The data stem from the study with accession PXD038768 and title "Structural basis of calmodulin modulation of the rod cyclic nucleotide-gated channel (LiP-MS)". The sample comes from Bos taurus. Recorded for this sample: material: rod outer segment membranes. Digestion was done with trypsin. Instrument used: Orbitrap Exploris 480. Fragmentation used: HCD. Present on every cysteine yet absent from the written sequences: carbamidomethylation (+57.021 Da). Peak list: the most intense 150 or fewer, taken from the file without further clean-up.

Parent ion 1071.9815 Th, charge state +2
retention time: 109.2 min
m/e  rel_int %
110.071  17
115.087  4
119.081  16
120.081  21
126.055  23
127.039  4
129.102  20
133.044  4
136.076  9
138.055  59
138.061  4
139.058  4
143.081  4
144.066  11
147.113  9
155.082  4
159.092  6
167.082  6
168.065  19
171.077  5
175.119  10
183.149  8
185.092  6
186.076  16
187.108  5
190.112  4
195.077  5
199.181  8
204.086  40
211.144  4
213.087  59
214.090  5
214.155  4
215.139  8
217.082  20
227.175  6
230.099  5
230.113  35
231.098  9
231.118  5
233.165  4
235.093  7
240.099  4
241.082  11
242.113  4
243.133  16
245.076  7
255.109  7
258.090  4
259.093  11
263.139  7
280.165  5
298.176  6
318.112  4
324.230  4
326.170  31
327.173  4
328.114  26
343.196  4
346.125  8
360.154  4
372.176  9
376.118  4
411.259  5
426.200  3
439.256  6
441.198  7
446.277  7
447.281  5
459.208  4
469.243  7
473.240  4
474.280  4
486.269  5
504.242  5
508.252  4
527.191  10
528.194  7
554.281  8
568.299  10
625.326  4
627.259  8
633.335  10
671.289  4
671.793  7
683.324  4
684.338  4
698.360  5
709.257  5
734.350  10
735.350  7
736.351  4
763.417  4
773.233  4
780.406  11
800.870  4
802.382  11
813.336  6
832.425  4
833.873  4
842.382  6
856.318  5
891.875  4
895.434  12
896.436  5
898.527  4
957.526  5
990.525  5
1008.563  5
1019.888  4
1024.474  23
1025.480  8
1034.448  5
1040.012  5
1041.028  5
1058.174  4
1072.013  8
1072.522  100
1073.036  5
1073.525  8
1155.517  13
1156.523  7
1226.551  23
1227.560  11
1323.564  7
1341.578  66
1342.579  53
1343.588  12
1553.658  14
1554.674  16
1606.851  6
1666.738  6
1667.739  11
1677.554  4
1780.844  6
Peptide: KTQQFFDEMADPDLLEES, probability 0.99
Molecular formula: C93H139N21O35S
Matched intensity: 36%
Backbone bonds with an ion: 11 of 17
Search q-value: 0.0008
Source protein: V-type proton ATPase 116 kDa subunit a 1 (ATP6V0A1, Q29466)
Neutral mass: 2141.948 Da
Residues whose order the peaks leave open: K1-Q4, P12-D13, L15-E16, E17-S18
Peak identities: 235.093: y2, 802.382: y7, 486.269: b4, 633.335: b5, 780.406: b6, 895.434: b7, 1024.474: b8, 1155.517: b9, 1226.551: b10, 1341.578: b11, 671.289: b11 2+, 1553.658: b13, 1666.738: b14, 833.873: b14 2+, 217.082: y2-H2O, 346.125: y3-H2O, 459.208: y4-H2O, 469.243: b4-NH3, 1323.564: b11-H2O, 318.112: int(MAD), 326.170: int(PDL), 328.114: int(DPD), 372.176: int(LEE), 376.118: int(DEM), 439.256: int(PDLL), 441.198: int(DPDL), 568.299: int(PDLLE), 120.081: F immonium, 327.173: int(PDL) iso1, 896.436: b7 iso1, 1025.480: b8 iso1, 1156.523: b9 iso1, 1227.560: b10 iso1, 1342.579: b11 iso1, 1343.588: b11 iso2, 1554.674: b13 iso1, 1667.739: b14 iso1